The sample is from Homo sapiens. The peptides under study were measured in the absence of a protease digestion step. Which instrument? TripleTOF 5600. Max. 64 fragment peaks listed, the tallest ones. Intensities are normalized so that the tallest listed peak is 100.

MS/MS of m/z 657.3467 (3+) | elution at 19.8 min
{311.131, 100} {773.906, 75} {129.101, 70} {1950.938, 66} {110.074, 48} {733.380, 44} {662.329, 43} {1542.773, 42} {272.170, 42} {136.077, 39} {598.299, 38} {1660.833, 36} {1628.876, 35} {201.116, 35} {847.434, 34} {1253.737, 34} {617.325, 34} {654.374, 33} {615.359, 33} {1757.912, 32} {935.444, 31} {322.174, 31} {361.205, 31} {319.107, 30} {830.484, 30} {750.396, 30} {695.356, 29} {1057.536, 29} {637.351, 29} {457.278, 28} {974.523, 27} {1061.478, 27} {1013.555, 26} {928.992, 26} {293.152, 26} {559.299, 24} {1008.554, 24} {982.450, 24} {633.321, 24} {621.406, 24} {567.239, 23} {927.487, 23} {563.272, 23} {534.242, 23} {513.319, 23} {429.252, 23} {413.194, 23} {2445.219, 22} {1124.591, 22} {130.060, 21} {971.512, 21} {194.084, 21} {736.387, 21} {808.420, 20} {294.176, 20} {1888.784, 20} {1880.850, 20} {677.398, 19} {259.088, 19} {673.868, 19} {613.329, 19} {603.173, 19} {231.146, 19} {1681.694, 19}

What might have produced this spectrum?
- [-17.0265]-QAQIAELKMQLAKKEEE (near certain)

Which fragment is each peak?
259.088 [y2-H2O] | 311.131 [b3] | 457.278 [AKKE internal] | 534.242 [y4] | 617.325 [y10^2+] | 662.329 [y5] | 673.868 [y11^2+] | 733.380 [y6] | 773.906 [y13^2+] | 830.484 [y14^2+] | 847.434 [b8-H2O] | 974.523 [y8] | 1124.591 [b10]

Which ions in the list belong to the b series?
b3 and b10.